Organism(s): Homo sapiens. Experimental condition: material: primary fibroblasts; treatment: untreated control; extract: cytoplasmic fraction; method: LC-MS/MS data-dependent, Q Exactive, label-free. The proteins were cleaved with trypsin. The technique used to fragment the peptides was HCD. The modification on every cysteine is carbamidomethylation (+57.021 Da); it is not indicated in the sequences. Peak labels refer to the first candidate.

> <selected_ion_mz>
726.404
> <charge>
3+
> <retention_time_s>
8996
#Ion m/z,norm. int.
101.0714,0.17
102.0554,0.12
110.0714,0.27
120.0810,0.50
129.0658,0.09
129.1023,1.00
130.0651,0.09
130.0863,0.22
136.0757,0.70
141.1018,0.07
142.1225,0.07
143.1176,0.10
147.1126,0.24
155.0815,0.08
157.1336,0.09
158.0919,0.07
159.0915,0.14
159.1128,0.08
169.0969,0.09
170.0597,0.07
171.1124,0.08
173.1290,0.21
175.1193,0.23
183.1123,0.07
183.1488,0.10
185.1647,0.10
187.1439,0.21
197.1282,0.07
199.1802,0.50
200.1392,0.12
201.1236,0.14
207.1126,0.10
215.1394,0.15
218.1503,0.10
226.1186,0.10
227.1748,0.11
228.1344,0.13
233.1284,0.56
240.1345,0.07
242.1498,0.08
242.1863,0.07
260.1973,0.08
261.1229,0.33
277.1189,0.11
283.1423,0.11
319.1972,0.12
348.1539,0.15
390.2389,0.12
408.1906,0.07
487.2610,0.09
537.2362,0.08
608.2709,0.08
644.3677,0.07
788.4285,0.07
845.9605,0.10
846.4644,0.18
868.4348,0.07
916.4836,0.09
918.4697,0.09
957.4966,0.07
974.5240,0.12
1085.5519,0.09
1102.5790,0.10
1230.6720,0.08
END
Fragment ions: 147.1126 -> y1 +K | 218.1503 -> y2 +A | 319.1972 -> y3 +T | 390.2389 -> y4 +A | 846.4644 -> y8 | 974.5240 -> y9 +Q | 1102.5790 -> y10 +Q | 1230.6720 -> y11 +K | 845.9605 -> y15^2 | 227.1748 -> b2 +II | 129.1023 -> y1-H2O | 130.0863 -> y1-NH3 | 200.1392 -> y2-H2O | 201.1236 -> y2-NH3 | 957.4966 -> y9-NH3 | 1085.5519 -> y10-NH3 | 918.4697 -> y16-H2O^2 | 199.1802 -> a2 | 348.1539 -> int FEA | 408.1906 -> int PYF | 537.2362 -> int PYFE | 608.2709 -> int PYFEA | 101.0714 -> immonium Q | 102.0554 -> immonium E | 120.0810 -> immonium F | 136.0757 -> immonium Y
Peptide call: IIPYFEALKQQSQQIATAK
Est. probability: 99%
Modifications: none
Theoretical neutral mass: 2176.1892 Da
Bond coverage: 10 of 18
Source protein: Rho GTPase-activating protein 35 (ARHGAP35, Q9NRY4)
Species: Homo sapiens
Observed mass: 2176.190 Da
Stretches of unproven order: P3-Y4, F5-L8, S12-I15